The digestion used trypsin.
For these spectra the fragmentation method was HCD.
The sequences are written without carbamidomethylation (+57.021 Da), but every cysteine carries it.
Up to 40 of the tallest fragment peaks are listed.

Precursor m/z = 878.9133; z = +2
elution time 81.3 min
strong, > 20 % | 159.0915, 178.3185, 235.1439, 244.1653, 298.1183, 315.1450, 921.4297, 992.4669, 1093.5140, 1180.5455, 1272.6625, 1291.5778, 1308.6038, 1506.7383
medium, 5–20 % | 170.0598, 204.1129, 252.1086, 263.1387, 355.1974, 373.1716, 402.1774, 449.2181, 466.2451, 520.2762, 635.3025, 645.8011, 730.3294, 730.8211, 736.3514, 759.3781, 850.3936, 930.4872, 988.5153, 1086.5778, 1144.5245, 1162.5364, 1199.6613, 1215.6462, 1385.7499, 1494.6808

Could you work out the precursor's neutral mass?
A neutral mass of 1755.812 Da follows from (m/z − 1.00728) × 2.

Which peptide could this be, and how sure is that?
YVWQSTAANTDFEPK
Match probability: 0.99

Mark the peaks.
159.0915: imm W
235.1439: a2
244.1653: y2
263.1387: b2
315.1450: internal-WQ
355.1974: y3-H2O
402.1774: internal-WQS
449.2181: b3
520.2762: y4
635.3025: y5
645.8011: y12-H2O^2
736.3514: y6
850.3936: y7
921.4297: y8
992.4669: y9
1093.5140: y10
1162.5364: y11-H2O
1180.5455: y11
1291.5778: y12-NH3
1308.6038: y12
1494.6808: y13

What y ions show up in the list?
y2, y4, y5, y6, y7, y8, y9, y10, y11, y12 and y13.

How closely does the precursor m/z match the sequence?
The computed m/z is 878.9125; the error is therefore +0.9 ppm.

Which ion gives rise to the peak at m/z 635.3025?
Ion: y5. m/z: 635.3025. Corresponds to the last 5 residues (DFEPK), charge 1+.

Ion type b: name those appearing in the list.
b2 and b3.